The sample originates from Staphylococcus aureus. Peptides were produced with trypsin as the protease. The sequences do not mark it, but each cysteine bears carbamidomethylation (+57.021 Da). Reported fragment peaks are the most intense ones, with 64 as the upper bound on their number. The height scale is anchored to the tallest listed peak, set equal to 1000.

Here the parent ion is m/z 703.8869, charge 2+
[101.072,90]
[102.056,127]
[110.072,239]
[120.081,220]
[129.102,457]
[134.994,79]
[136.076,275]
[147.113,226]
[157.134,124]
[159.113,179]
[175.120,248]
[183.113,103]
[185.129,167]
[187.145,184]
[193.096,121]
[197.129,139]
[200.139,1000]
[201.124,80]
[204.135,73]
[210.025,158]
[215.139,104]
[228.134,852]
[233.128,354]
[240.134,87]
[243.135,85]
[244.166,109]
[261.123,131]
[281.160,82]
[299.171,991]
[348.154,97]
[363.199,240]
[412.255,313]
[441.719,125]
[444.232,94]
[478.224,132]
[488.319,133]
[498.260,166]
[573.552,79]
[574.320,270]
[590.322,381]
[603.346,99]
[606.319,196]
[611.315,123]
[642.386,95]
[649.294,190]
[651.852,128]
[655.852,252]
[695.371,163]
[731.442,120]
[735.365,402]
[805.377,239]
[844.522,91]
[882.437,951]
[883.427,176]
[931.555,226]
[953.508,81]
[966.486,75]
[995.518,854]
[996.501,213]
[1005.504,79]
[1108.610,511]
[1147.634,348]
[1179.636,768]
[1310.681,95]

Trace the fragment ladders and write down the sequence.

Precursor (2+) at m/z 703.8869: neutral mass 1405.759 Da.

For the y series, read from the C-terminus and start from water plus a proton (19.018):
y1 175.120: +156.102 = R
y3 363.199: +188.079 = maybe G + M, or S + T; order not shown
y4 478.224: +115.025 = D
y5 606.319: +128.095 = K
y6 735.365: +129.046 = E
y7 882.437: +147.072 = F
y8 995.518: +113.081 = L/I
y9 1108.610: +113.092 = L/I
y10 1179.636: +71.026 = A
Subtracting the last y ion from MH+: 227.13 = maybe A + R, or L/I + N, or Q + V; order not shown

Series: b; read from: N-terminus; start: a proton (1.007):
b2 228.134: +227.127 = maybe A + R, or L/I + N, or Q + V; order not shown
b3 299.171: +71.037 = A
b4 412.255: +113.084 = L/I

From these steps alone: (227.127 Da)ALLFEKD(188.079 Da)R. Mass does not tell L from I, so L stands for either.

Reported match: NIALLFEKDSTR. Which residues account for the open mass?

NI accounts for the 227.127 gap (calc. 227.127).
ST accounts for the 188.079 gap (calc. 188.080).
Its calculated mass is 1405.757 Da, and the precursor gives 1405.759.

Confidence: confident, 99%
Interpreted peaks: {"102.056": "imm(E)", "120.081": "imm(F)", "157.134": "int(IA-CO)", "175.120": "y1", "185.129": "int(IA)", "200.139": "a2", "228.134": "b2", "281.160": "b3-H2O", "299.171": "b3", "363.199": "y3", "412.255": "b4", "441.719": "y7(2+)", "478.224": "y4", "498.260": "y8(2+)", "590.322": "y10(2+)", "606.319": "y5", "695.371": "prec-NH3(2+)", "735.365": "y6", "882.437": "y7", "995.518": "y8", "1108.610": "y9", "1179.636": "y10"}